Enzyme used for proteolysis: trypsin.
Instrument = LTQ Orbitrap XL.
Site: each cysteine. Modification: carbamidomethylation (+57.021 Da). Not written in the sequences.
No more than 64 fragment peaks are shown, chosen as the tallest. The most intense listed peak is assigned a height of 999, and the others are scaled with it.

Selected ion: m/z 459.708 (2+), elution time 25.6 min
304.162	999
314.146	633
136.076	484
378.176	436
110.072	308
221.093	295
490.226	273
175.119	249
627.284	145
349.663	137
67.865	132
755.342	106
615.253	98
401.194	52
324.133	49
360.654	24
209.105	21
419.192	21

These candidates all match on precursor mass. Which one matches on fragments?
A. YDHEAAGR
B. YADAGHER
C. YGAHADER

(C)
How many b and y ions does each candidate match? 3 for A, 5 for B and 11 for C.

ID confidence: 99%
Fragment annotation:
  110.072 imm(H)
  136.076 imm(Y)
  175.119 y1+
  209.105 internal AH
  221.093 b2+
  304.162 y2+
  314.146 y5++
  324.133 internal HAD
  349.663 y6++
  378.176 y7++
  419.192 y3+
  490.226 y4+
  615.253 b6+
  627.284 y5+
  755.342 y7+